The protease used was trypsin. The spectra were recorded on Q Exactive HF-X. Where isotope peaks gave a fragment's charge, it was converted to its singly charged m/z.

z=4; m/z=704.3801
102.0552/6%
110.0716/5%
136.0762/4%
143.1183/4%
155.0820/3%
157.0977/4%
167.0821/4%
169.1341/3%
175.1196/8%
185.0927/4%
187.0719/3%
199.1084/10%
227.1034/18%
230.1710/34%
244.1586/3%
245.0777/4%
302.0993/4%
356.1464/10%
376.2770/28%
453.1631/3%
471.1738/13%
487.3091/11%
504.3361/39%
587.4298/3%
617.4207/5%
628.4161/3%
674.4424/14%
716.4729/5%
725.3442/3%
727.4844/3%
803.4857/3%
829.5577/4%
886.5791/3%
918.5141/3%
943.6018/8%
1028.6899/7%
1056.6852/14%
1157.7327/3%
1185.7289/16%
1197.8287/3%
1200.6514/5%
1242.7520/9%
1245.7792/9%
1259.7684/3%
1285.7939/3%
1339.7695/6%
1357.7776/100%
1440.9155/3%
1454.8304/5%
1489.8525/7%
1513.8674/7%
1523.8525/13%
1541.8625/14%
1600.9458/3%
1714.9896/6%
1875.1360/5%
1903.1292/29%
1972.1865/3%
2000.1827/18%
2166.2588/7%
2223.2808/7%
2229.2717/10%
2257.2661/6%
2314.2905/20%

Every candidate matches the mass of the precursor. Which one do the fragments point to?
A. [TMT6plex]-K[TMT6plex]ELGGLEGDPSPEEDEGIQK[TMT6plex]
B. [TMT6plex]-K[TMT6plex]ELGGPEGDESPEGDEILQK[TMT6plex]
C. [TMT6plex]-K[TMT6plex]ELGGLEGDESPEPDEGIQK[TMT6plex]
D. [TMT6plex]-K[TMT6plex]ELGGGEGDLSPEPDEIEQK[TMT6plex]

Answer: A ([TMT6plex]-K[TMT6plex]ELGGLEGDPSPEEDEGIQK[TMT6plex]).

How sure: confident
Ions assigned: 102.0552 = imm E, 157.0977 = internal PS-CO, 167.0821 = internal PS-H2O, 185.0927 = internal PS, 187.0719 = internal EG, 199.1084 = internal PE-CO, 227.1034 = internal PE, 230.1710 = intact tag, 244.1586 = y2-NH3 2+, 245.0777 = internal ED, 302.0993 = internal EGD, 356.1464 = internal PEE, 376.2770 = y1, 471.1738 = internal PEED, 487.3091 = y2-NH3, 504.3361 = y2, 587.4298 = b1, 617.4207 = y3, 674.4424 = y4, 716.4729 = b2, 803.4857 = y5, 829.5577 = b3, 886.5791 = b4, 918.5141 = y6, 943.6018 = b5, 1028.6899 = a6, 1056.6852 = b6, 1157.7327 = a7, 1185.7289 = b7, 1242.7520 = b8, 1339.7695 = b9-H2O, 1357.7776 = b9, 1454.8304 = b10, 1513.8674 = a11, 1523.8525 = b11-H2O, 1541.8625 = b11